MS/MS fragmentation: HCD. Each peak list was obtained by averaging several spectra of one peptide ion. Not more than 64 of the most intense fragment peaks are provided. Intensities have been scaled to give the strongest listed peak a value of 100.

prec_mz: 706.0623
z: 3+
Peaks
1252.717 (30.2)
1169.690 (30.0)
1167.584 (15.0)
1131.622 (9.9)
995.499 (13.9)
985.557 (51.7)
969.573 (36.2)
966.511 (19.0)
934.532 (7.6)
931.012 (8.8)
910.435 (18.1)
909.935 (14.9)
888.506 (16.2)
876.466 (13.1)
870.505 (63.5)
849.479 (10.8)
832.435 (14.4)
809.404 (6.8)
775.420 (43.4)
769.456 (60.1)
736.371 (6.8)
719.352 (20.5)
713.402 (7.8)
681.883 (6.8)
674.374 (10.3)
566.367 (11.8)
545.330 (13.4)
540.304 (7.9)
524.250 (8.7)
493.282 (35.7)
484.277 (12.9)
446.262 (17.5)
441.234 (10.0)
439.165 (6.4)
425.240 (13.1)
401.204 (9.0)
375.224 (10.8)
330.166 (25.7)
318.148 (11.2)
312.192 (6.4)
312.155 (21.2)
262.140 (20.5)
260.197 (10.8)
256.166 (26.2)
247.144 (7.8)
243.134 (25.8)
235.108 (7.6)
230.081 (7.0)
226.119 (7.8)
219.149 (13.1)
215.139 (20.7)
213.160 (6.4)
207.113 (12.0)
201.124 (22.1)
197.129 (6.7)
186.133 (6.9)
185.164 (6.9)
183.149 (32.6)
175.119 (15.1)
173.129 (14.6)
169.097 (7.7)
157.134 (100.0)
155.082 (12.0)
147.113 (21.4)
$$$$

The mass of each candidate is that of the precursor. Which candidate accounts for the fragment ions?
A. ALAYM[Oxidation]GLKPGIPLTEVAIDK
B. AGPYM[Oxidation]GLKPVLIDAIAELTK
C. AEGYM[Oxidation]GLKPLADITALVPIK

ALAYM[Oxidation]GLKPGIPLTEVAIDK, option A. Matched b and y ions: 16 for A, 3 for B and 4 for C.

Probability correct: 99%
Labelled peaks: y1 = 147.113, y2 = 262.140, y3 = 375.224, y4 = 446.262, y5 = 545.330, y6 = 674.374, y7 = 775.420, y8 = 888.506, y9 = 985.557, y9++ = 493.282, y12 = 1252.717, y16++ = 849.479, y17++ = 931.012, b3 = 256.166, b7 = 736.371, b11 = 1131.622, y9-H2O++ = 484.277, b14-NH3++ = 713.402, a2 = 157.134, int. PG = 155.082, int. LT-H2O = 197.129, int. AY-CO = 207.113, int. LT = 215.139, int. AY = 235.108, int. TEV-H2O = 312.155, int. PLT = 312.192, int. M[Oxidation]GL = 318.148, int. TEV = 330.166, int. TEVA = 401.204, int. AYM[Oxidation]G = 439.165, int. PLTE = 441.234, int. PLTEV = 540.304